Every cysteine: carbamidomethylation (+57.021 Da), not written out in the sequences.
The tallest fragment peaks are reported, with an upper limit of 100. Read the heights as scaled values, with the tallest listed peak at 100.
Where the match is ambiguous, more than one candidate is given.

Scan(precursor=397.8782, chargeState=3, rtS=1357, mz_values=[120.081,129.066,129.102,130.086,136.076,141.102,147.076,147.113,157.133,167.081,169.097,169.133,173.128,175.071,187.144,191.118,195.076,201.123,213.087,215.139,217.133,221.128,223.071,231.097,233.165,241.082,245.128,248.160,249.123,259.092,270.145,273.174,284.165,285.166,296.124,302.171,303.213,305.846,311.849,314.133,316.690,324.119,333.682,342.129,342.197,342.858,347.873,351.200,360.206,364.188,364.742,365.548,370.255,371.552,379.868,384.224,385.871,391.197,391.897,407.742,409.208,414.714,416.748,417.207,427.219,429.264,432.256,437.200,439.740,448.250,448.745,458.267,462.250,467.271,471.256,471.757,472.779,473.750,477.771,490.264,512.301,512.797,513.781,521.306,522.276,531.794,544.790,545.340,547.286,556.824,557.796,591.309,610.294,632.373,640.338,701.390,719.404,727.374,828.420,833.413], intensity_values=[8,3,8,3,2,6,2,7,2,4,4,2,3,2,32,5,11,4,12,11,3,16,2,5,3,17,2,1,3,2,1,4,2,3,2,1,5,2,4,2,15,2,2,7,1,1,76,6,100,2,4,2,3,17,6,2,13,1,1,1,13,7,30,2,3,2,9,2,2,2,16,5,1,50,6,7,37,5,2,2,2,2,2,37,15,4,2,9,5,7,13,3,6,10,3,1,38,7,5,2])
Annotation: y1-18 (129.102); y1-17 (130.086); y1 (147.113); a2 (231.097); b2-18 (241.082); b2 (259.092); y4^2 (273.174); int TIS (302.171); y2 (303.213); y8^3 (311.849); y5^2 (316.690); b3-18 (342.129); y6-18^2 (351.200); y6^2 (360.206); y7-18^2 (407.742); y7^2 (416.748); y3 (432.256); y8-18^2 (458.267); y8^2 (467.271); y9^2 (531.794); y4 (545.340); y5 (632.373); y6-18 (701.390); y6 (719.404)
Putative IDs:
* EETISSLERK, probability 0.99
Mods: none; Formula: C49H86N14O20; Calculated monoisotopic mass: 1190.6143 Da; Precursor mass error: -1.3 ppm; Explained intensity: 40%; Backbone bonds with an ion: 9 of 9

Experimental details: Conditions of this sample: run type: standard. How were the ions fragmented? By HCD. The sample consists of synthetic peptides.